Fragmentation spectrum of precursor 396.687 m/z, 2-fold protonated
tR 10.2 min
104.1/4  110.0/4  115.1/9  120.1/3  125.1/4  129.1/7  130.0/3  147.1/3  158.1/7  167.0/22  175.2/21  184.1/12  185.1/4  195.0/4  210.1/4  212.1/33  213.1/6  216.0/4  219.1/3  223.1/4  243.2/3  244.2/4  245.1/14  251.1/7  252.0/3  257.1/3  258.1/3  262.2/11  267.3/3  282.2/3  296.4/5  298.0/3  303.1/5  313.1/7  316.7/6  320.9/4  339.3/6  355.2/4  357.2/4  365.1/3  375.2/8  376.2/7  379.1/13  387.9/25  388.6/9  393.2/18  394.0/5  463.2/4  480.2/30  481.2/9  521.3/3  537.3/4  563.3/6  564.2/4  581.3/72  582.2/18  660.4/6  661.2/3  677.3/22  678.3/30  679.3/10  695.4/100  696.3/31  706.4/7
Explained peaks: 175.2 (y1+ +R), 262.2 (y2+ +S), 393.2 (y3+ +M), 480.2 (y4+ +S), 581.3 (y5+ +T), 695.4 (y6+ +N), 212.1 (b2+ +PN), 313.1 (b3+ +T), 158.1 (y1-NH3+), 244.2 (y2-H2O+), 245.1 (y2-NH3+), 375.2 (y3-H2O+), 463.2 (y4-NH3+), 563.3 (y5-H2O+), 677.3 (y6-H2O+), 678.3 (y6-NH3+), 195.0 (b2-NH3+), 184.1 (a2+), 387.9 (precursor-H2O++), 104.1 (Imm-M), 394.0 (y3+ 13C), 481.2 (y4+ 13C), 582.2 (y5+ 13C), 679.3 (y6-NH3+ 13C), 696.3 (y6+ 13C)
Peptide: PNTSMSR (very strong, 99%)
Modified residues: none
Molecular formula: C30H53N11O12S
Monoisotopic mass: 791.3596 Da
Cleavages seen: 6 of 6
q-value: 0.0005
Protein match: Endoglucanase F (celCCF, P37698)
Position in protein: 125-131
Species: Ruminiclostridium cellulolyticum
Order not shown by the fragments: none

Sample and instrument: Sample details: organism: Ruminiclostridium cellulolyticum + Desulfovibrio vulgaris + Methanospirillum hungatei + Methanosaeta concilii; strain: H10 + Hildenborough + JF-1 + GP6; material: cells (quad-culture cell pellet); medium: modified VM medium with 10 g/L cellulose. The sample was digested using trypsin. How were the spectra acquired? On LTQ Orbitrap Elite, using HCD. Fragments were measured at unit resolution, so match them within 0.5 m/z.